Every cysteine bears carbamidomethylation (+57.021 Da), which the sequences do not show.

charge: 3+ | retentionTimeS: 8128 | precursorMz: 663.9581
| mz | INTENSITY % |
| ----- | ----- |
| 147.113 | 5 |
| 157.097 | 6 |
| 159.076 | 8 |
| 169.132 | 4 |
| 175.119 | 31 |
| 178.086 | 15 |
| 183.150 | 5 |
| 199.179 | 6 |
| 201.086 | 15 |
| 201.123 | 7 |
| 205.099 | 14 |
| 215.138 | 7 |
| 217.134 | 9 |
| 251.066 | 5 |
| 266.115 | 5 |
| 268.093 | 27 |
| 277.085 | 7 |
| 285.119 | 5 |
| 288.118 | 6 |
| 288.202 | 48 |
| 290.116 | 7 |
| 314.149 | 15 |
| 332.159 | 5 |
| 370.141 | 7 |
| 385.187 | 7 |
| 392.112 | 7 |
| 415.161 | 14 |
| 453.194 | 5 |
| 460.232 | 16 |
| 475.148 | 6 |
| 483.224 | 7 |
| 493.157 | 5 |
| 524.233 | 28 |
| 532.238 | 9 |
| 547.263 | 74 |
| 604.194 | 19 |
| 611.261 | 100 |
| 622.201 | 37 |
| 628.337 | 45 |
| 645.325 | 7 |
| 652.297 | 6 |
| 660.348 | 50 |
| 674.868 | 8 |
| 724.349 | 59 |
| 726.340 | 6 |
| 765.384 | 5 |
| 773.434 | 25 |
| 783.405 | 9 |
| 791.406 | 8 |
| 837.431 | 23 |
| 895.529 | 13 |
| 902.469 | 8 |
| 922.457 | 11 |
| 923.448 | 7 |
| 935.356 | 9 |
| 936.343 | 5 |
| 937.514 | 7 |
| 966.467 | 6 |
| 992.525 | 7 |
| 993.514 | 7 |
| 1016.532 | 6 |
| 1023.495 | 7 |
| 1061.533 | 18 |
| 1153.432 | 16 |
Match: M[Oxidation]EDTEPFSAELLSAMM[Oxidation]R 50% / M[Oxidation]EDTEPFSAELLSAM[Oxidation]MR 45%
The doubt is over which residue is modified.
Protein: Guanine nucleotide-binding protein G(o) subunit alpha (Gnao1, P18872)
Protein positions: 114-130
Organism: Mus musculus
Precursor neutral mass: 1988.852 Da
Marked peaks (best match):
- 175.119: y1
- 277.085: b2
- 288.118: SAE internal
- 290.116: SAM internal
- 314.149: PFS-H2O internal
- 332.159: PFS internal
- 392.112: b3
- 453.194: y3
- 460.232: y4-CH4SO
- 475.148: b4-H2O
- 493.157: b4
- 524.233: y4
- 532.238: PFSAE internal
- 547.263: y5-CH4SO
- 604.194: b5-H2O
- 611.261: y5
- 622.201: b5
- 645.325: PFSAEL internal
- 660.348: y6-CH4SO
- 724.349: y6
- 773.434: y7-CH4SO
- 837.431: y7
- 902.469: y8-CH4SO
- 966.467: y8
- 1153.432: b10

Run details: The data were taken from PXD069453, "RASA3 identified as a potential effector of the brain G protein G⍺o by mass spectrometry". The biological source of the sample is Mus musculus. Sample conditions: material: whole brain lysate immunoprecipitate; treatment: anti-Gαo IP, GTPγS; dose: 100 µM nucleotide; extract: gel plug in-gel tryptic digest. Proteolytic enzyme: trypsin. Data acquired on Q Exactive Plus.